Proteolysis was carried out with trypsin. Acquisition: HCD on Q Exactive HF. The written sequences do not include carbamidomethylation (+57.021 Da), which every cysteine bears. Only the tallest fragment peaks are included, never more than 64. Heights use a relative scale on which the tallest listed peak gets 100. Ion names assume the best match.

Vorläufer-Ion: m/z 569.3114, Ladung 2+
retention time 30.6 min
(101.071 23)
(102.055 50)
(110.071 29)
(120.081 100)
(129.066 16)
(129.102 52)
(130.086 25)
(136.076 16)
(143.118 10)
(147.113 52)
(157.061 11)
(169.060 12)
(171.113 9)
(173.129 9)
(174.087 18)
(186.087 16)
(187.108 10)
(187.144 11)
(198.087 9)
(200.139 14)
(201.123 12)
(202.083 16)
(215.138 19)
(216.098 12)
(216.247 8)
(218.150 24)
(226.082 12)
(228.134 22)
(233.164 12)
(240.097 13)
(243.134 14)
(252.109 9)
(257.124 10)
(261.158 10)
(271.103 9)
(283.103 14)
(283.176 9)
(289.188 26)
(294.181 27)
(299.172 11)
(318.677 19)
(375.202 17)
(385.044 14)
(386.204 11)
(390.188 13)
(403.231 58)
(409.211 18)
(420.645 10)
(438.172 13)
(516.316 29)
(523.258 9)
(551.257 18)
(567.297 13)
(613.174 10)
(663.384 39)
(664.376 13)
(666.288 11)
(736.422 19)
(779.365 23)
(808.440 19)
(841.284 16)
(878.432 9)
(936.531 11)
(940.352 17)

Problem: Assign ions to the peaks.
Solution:
mz,ion
120.081,F immonium
147.113,y1
129.102,y1-H2O
294.181,y2
130.086,y1-NH3
736.422,y6
409.211,y3
174.087,a2
202.083,b2
936.531,y8
271.103,b3-H2O

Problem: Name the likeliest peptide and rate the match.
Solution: NSSLTLIDFK
Estimated confidence: confident

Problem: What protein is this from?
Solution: acetate--CoA ligase (H312_00033, A0A059F595), residues 122 to 131.